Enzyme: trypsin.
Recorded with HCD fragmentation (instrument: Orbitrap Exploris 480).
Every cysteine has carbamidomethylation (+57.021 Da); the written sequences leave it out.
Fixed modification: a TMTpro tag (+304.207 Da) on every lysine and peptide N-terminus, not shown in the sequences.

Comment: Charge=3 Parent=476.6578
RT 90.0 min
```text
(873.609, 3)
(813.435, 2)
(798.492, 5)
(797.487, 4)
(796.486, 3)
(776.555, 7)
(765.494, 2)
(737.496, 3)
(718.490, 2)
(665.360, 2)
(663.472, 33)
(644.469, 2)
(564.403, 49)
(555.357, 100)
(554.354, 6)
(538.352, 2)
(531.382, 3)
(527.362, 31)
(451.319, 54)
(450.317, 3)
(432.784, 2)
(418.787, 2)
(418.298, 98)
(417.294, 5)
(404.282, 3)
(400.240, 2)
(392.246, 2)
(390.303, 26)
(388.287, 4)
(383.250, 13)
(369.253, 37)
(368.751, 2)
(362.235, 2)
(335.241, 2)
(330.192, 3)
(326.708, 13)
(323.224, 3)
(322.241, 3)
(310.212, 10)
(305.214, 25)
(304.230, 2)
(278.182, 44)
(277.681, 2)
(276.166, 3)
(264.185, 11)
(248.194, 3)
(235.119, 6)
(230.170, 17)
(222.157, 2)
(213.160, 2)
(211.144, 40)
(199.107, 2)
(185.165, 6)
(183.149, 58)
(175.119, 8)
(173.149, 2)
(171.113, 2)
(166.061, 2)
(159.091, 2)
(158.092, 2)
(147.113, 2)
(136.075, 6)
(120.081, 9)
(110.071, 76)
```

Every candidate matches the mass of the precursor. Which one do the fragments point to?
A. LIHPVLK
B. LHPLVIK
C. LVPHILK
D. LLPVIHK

B fits best.

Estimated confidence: 0.99
Labelled peaks: 110.071 [immonium H]; 183.149 [internal PL-28]; 185.165 [internal LV-28]; 211.144 [internal PL]; 213.160 [internal LV]; 235.119 [internal HP]; 278.182 [b2^2]; 305.214 [tag ion]; 310.212 [internal PLV]; 326.708 [b3^2]; 383.250 [b4^2]; 390.303 [a1]; 418.298 [b1]; 432.784 [b5^2]; 451.319 [y1]; 527.362 [a2]; 555.357 [b2]; 564.403 [y2]; 663.472 [y3]; 737.496 [a4]; 765.494 [b4]; 776.555 [y4]; 873.609 [y5]